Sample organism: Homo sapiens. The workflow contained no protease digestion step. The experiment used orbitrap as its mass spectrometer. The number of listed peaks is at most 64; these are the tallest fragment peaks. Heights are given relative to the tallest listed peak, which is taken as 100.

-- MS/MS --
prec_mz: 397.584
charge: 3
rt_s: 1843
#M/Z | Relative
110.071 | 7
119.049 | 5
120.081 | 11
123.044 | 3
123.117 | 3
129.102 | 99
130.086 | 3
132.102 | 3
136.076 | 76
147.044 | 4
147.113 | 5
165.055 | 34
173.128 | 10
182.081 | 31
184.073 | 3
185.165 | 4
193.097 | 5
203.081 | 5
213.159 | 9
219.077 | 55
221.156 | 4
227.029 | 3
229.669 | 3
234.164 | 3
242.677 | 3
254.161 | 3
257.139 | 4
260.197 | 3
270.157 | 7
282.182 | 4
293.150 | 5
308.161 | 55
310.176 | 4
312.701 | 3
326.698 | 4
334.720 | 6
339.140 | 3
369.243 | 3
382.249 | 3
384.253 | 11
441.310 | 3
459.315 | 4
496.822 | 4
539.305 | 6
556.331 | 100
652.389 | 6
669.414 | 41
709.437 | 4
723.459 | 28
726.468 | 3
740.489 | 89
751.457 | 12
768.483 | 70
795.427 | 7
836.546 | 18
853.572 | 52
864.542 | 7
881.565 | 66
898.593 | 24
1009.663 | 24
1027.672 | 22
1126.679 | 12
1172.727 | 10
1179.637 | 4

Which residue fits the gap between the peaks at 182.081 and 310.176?
Gap of 128.095 observed, consistent with residue mass 128.095 for lysine (K).

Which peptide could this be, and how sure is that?
RRKDLVLKY
P(correct): 0.99

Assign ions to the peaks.
136.08	imm Y
182.08	y1
185.17	int. LV-CO
213.16	int. LV
221.16	b3++
270.16	b4-NH3++
293.15	y2-NH3
310.18	y2
326.70	b5-NH3++
496.82	b8-NH3++
539.31	b4-NH3
556.33	b4
652.39	b5-NH3
669.41	b5
740.49	a6
751.46	b6-NH3
768.48	b6
853.57	a7
864.54	b7-NH3
881.57	b7
1009.66	b8

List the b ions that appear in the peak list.
b3, b4, b5, b6, b7 and b8.